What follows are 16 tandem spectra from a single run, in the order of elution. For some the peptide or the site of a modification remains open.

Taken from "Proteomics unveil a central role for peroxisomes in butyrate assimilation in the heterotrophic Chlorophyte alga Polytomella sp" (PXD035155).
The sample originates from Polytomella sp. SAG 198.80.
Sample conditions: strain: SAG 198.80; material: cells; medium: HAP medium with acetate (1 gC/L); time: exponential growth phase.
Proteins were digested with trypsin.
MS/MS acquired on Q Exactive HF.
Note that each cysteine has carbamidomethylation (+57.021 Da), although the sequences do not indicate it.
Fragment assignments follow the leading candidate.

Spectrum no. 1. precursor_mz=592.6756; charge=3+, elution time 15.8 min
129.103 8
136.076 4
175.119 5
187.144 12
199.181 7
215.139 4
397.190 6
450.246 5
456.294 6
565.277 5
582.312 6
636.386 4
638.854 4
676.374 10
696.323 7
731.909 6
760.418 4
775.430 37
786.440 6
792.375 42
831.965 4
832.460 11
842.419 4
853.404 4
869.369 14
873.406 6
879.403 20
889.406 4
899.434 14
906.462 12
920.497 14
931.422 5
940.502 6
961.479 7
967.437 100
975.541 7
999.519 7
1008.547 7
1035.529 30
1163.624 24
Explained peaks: none made
Plausible peptides: none found

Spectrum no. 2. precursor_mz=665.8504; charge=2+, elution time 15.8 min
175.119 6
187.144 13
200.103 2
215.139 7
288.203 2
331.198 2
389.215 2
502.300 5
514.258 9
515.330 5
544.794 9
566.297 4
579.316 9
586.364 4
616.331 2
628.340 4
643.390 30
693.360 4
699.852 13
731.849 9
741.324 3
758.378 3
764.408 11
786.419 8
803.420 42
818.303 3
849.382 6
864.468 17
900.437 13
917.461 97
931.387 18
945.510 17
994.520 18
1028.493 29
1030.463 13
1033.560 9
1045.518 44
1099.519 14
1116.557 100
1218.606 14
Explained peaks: none made
Plausible peptides: no confident match

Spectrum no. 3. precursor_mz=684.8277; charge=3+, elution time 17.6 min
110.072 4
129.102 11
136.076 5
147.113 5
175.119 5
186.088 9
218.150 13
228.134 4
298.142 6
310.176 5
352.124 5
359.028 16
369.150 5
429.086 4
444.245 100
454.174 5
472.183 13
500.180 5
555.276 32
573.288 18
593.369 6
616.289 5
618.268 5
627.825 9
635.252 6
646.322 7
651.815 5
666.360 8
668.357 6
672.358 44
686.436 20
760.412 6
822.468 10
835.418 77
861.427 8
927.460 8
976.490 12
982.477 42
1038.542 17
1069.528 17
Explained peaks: none made
Plausible peptides: no confident match

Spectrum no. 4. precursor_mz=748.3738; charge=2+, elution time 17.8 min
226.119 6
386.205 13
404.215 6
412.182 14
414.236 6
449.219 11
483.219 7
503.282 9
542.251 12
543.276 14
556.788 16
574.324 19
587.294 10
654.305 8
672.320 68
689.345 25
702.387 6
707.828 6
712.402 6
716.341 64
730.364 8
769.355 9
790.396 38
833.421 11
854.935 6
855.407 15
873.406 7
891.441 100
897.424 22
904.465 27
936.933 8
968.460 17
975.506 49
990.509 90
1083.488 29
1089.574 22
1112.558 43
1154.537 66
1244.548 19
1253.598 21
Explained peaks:
y5+: 503.28
b5+: 574.32
b6+ +Q: 702.39
b7+ +M: 833.42
y4-H2O+: 414.24
Plausible peptides:
1. KQFLGQMCAGEVK (0.50)

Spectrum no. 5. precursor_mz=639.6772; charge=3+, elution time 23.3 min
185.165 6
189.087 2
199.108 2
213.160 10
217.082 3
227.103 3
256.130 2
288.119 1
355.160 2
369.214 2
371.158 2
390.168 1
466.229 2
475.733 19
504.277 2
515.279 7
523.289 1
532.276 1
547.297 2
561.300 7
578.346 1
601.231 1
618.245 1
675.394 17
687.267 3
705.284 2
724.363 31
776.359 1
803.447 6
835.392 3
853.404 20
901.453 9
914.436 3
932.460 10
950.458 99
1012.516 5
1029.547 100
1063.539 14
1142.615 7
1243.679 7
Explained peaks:
y5+: 578.35
y6+ +P: 675.39
y7+ +Q: 803.45
y9+ +PE: 1029.55
y9++: 515.28
y11+ +TI: 1243.68
b2+ +SE: 217.08
b3+ +A: 288.12
y9-NH3+: 1012.52
b4-H2O+: 371.16
a2+: 189.09
internal PEQ: 355.16
Plausible peptides:
1. SEATLATTIPEQPGAFRK (0.90)
Probably co-isolated: VLLPEYGGNSVK (2+, m/z 638.35): b2+ 213.16, y5+ 504.28, y6+ 561.30, y7+ 724.36, y8+ 853.40, y9+ 950.46, y10+ 1063.54

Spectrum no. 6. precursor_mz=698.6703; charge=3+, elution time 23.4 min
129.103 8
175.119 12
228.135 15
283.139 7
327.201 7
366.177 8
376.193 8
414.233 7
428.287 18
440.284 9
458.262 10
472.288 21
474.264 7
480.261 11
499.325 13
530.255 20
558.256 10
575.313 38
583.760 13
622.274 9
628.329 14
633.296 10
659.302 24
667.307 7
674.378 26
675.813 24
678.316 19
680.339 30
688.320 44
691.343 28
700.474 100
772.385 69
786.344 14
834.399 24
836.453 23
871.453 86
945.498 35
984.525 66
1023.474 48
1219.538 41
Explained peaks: none made
Plausible peptides: unidentified

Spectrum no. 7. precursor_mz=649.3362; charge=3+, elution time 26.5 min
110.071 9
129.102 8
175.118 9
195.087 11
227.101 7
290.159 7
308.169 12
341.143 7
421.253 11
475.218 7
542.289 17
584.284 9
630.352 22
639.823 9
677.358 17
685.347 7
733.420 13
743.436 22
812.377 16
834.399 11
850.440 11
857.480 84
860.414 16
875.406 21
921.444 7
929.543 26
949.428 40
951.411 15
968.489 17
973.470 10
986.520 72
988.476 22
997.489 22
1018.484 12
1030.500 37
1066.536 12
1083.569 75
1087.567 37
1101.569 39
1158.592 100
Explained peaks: none made
Plausible peptides: no peptide assigned

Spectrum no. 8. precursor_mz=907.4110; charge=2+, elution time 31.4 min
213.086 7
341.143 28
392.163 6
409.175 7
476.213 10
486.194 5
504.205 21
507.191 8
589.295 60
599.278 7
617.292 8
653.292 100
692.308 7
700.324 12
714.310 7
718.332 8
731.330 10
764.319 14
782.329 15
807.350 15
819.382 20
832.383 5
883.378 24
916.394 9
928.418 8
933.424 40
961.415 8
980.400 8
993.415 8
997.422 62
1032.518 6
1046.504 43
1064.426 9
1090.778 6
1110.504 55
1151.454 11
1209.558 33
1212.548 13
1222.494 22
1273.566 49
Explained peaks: none made
Plausible peptides: none found

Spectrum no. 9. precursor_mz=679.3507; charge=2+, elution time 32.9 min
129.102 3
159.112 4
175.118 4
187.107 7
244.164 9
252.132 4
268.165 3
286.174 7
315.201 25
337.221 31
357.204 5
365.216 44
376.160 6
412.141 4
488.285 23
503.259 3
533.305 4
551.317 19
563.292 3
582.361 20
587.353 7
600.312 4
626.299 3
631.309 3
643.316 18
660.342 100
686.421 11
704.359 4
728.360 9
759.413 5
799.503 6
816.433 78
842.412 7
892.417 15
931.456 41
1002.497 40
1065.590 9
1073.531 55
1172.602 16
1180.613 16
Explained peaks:
y2+ +PK: 244.16
y4+ +PF: 488.29
y5+ +V: 587.35
y6+ +V: 686.42
y7+ +I: 799.50
y1-H2O+: 129.10
b4-H2O+: 412.14
Plausible peptides:
1. EENGEIVVPFPK (0.90)

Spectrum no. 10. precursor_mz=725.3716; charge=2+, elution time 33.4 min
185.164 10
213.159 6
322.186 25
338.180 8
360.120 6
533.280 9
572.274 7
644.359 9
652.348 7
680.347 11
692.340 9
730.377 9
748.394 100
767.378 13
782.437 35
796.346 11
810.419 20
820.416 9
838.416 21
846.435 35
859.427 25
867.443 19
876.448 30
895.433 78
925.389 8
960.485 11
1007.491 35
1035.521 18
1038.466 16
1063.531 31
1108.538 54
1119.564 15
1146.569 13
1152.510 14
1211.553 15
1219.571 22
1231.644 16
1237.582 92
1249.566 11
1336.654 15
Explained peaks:
y9+: 1108.54
y10+ +E: 1237.58
y11+ +V: 1336.65
b2+ +LV: 213.16
b10+: 1146.57
y10-H2O+: 1219.57
a2+: 185.16
Plausible peptides:
1. LVEEFMVLANER (0.60)

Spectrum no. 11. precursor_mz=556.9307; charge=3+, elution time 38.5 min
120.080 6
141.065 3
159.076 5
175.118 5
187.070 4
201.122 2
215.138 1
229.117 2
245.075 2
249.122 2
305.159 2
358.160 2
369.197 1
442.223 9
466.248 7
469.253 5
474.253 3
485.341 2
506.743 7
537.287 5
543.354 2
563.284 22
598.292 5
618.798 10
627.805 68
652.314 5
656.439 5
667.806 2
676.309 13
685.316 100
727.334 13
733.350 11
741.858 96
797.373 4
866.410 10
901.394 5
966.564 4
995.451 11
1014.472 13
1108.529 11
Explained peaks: none made
Plausible peptides: no reliable match

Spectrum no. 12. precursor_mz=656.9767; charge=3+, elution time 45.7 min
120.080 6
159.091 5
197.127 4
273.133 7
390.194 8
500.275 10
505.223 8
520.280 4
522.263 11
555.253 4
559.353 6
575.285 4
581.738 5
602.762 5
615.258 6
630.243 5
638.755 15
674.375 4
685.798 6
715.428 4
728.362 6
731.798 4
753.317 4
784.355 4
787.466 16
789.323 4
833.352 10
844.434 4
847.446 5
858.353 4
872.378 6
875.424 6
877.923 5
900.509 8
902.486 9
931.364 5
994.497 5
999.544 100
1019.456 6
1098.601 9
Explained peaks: none made
Plausible peptides: none found

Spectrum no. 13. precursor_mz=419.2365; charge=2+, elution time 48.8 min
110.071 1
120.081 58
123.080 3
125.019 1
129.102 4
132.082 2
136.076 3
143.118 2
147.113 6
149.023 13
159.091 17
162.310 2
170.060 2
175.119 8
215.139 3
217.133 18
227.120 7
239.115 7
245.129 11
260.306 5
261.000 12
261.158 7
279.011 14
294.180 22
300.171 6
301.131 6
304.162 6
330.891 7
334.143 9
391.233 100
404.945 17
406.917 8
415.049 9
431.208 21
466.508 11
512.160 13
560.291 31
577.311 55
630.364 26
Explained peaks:
y1+ +K: 147.11
b2+ +IF: 261.16
b5+ +MKG: 577.31
y1-H2O+: 129.10
b5-NH3+: 560.29
immonium F: 120.08
Plausible peptides:
1. IFMKGGGK (0.25)

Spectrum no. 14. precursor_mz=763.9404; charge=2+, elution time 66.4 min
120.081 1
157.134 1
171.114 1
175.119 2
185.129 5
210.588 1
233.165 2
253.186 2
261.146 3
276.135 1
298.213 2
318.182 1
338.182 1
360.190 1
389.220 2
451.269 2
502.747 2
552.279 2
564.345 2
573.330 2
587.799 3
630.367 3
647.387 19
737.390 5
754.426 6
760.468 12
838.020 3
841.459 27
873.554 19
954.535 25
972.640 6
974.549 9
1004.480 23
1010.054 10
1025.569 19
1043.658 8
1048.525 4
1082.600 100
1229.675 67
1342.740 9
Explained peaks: none made
Plausible peptides: none found

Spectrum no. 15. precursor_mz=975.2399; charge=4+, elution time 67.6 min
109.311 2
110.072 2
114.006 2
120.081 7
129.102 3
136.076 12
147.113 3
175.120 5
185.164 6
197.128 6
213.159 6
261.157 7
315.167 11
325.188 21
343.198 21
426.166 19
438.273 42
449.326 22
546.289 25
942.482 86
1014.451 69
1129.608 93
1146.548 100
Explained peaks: none made
Plausible peptides: no confident match

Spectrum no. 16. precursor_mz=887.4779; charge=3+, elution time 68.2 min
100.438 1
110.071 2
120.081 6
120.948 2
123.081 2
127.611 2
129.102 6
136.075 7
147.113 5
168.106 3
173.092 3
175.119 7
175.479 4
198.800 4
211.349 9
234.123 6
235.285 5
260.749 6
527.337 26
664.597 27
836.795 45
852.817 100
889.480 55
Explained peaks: none made
Plausible peptides: no peptide assigned